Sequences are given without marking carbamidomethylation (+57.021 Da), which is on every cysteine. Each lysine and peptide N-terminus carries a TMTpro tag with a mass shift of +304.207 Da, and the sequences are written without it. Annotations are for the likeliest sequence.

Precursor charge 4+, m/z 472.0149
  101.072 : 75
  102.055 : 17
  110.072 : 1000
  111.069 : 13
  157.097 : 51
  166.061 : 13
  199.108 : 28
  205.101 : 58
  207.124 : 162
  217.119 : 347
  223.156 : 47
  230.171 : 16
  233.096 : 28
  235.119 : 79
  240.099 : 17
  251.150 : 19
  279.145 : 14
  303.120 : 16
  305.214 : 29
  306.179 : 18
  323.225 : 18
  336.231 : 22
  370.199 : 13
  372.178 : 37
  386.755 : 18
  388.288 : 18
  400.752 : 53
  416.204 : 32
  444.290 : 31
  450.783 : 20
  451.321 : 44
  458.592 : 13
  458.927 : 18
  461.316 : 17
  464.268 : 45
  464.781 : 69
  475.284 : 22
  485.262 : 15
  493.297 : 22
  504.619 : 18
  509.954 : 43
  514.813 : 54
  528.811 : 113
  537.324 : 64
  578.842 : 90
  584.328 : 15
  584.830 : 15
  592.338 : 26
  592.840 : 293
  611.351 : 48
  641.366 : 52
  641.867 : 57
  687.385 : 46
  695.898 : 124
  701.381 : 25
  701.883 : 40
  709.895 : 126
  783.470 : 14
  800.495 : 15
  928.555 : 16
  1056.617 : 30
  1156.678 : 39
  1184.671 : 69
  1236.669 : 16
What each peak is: 217.119 [y2] | 701.381 [y6] | 461.316 [b1] | 336.231 [b3++] | 800.495 [b4] | 400.752 [b4++] | 928.555 [b5] | 464.781 [b5++] | 1056.617 [b6] | 528.811 [b6++] | 1184.671 [b7] | 592.840 [b7++] | 641.366 [b8++] | 709.895 [b9++] | 102.055 [y1-H2O] | 199.108 [y2-H2O] | 783.470 [b4-NH3] | 584.328 [b7-NH3++] | 1156.678 [a7] | 207.124 [int PH-CO] | 223.156 [int HI-CO] | 235.119 [int PH] | 251.150 [int HI] | 372.178 [int PHH] | 485.262 [int PHHI] | 101.072 [immonium Q] | 110.072 [immonium H] | 305.214 [whole tag] | 584.830 [b7-NH3++ isotope] | 641.867 [b8++ isotope]
Plausible peptides: {"RPLEQQQPHHIPT": "99%"}
Modified residues: only the fixed ones; Molecular formula: C77[13C]7H134N24[15N]2O23; Calculated mass: 1884.0291 Da; Precursor mass error: +0.8 ppm; Matched intensity: 72%; Bond coverage: 9 of 12; Protein match: LIM and SH3 domain protein 1 (LASP1, Q14847); Residues: 154-166; Organism: Homo sapiens; Neutral mass: 1884.030 Da; Peptide ends: one end was not made by the enzyme

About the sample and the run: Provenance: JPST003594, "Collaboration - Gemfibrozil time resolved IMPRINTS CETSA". Material from Homo sapiens was analysed. PC3 cells treated with gemfibrozil or DMSO, heat-challenged at several temperatures, soluble proteins digested, TMT16 labelled and pooled per temperature, fractionated offline, analysed on a Q Exactive. Sample conditions: strain: PC3; fraction: 5. For digestion, trypsin was used. Fragmentation: HCD; instrument: Q Exactive.